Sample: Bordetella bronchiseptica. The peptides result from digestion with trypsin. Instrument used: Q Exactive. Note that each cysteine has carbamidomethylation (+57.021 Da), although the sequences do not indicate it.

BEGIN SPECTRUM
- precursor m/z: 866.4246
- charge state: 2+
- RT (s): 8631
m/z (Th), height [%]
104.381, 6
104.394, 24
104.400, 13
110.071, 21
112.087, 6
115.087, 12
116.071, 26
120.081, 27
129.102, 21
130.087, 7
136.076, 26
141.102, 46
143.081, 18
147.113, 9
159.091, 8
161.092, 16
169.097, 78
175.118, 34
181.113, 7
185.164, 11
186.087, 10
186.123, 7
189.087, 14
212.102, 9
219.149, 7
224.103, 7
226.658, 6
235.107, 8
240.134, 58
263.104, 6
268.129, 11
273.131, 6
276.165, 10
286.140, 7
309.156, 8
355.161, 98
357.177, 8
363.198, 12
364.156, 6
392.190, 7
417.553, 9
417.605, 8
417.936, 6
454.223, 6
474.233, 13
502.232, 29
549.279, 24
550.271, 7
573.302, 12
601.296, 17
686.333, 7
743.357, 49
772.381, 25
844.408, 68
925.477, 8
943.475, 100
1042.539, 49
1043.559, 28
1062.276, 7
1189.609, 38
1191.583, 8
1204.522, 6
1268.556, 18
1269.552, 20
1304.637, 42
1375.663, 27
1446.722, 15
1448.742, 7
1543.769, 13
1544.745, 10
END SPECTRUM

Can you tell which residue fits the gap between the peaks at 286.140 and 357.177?
The difference is 71.037, which corresponds to alanine (A), residue mass 71.037.

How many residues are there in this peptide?
Peptide length = 16 residues.

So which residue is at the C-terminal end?
Arginine, R.

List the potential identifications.
STPAADFVVTGHWSTR [very high, 99%]

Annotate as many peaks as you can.
110.071 imm. H
112.087 imm. R-NH3
115.087 int. AA-CO
120.081 imm. F
141.102 int. PA-CO
143.081 int. AA
159.091 imm. W
161.092 a2
169.097 int. PA
175.118 y1
189.087 b2
235.107 int. DF-CO
240.134 int. PAA
263.104 int. DF
268.129 b3-H2O
276.165 y2
286.140 b3
355.161 int. PAAD
357.177 b4
363.198 y3
502.232 int. PAADF
549.279 y4
601.296 int. PAADFV
686.333 y5
743.357 y6
772.381 y14++
844.408 y7
943.475 y8
1042.539 y9
1189.609 y10
1304.637 y11
1375.663 y12
1446.722 y13
1543.769 y14